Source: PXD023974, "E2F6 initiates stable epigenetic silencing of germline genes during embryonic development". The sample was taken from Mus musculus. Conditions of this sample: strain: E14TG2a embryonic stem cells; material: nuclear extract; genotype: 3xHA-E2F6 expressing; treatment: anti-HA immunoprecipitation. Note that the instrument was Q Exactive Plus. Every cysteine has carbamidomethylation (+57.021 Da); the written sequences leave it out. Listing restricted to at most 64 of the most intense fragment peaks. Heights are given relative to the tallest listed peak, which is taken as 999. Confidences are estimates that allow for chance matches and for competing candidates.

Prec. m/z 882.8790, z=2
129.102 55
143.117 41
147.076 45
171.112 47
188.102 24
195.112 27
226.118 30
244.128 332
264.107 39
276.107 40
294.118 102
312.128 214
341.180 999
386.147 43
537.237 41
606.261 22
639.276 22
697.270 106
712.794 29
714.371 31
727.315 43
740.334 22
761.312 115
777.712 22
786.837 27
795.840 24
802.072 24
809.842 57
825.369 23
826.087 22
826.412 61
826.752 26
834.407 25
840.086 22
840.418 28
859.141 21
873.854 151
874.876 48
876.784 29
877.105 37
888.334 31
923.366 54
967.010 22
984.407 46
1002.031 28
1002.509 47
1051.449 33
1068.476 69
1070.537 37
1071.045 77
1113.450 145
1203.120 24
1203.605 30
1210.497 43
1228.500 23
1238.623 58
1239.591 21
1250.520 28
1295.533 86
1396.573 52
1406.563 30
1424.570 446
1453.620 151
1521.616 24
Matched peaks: y3 (341.180), b12 (1424.570), y2 (244.128), b3 (312.128), y12 (1453.620), b13^2 (761.312), b6 (697.270), b3-H2O (294.118), b11 (1295.533), y9 (1068.476), b14^2 (809.842), b8 (923.366), a12 (1396.573), y1 (147.076), internal PQC (386.147), y10-H2O (1210.497), y12^2 (727.315), b5 (537.237), b9 (1051.449), b12-H2O (1406.563), y2-H2O (226.118), b12^2 (712.794), internal PP (195.112), y13-H2O^2 (786.837), y13^2 (795.840), b13 (1521.616), y10 (1228.500), y7-NH3 (825.369), internal PQCPEK (740.334)
Call: SSHPQCPEKEDEPPQ (99%)
Mass error: +0.8 ppm
Share of listed intensity explained: 70%
Observed mass: 1763.743 Da